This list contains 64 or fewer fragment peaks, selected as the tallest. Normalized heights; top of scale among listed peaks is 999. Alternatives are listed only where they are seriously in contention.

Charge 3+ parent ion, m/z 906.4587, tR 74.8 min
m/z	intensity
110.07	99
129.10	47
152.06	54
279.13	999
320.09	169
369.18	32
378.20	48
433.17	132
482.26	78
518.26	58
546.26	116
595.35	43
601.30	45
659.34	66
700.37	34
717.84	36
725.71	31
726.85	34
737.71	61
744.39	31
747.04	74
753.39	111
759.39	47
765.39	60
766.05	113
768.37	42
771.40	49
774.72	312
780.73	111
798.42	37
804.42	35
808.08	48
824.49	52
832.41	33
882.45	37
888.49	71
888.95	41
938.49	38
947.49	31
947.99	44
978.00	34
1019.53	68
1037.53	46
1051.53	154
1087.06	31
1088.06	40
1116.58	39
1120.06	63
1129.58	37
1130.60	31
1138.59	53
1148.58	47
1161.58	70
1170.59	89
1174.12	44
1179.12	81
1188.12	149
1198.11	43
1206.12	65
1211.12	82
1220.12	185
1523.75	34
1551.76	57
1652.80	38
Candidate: DGM[Oxidation]LLLKTPEELQAERNFHTVPY
Posterior probability: 90%
Calculated mass: 2716.3531 Da | Precursor mass error: +0.4 ppm | Share of listed intensity explained: 51% | Bond coverage: 10 of 22 | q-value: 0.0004 | Measured neutral mass: 2716.354 Da | Stretches of unproven order: D1-M3, K7-T8, P9-N17, P22-Y23
Peak assignments:
- immonium H, 110.07
- y2, 279.13
- b3, 320.09
- b4-CH4SO, 369.18
- y3, 378.20
- b4, 433.17
- b5-CH4SO, 482.26
- a5, 518.26
- b5, 546.26
- b6-CH4SO, 595.35
- b6, 659.34
- b8-CH4SO, 824.49
- b8, 888.49
- b17++, 978.00
- b18++, 1051.53
- b19++, 1120.06
- b20-H2O++, 1161.58
- b20++, 1170.59
- b21-H2O++, 1211.12
- b21++, 1220.12

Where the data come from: Organism: Homo sapiens. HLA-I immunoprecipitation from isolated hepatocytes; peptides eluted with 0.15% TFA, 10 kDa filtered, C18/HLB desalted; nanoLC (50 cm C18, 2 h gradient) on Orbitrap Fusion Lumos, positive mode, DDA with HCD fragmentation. Recorded for this sample: extract: HLA-I bound peptides (immunoprecipitation). The samples were not digested with a protease. The spectra come from Orbitrap Fusion Lumos, and fragmentation was by HCD.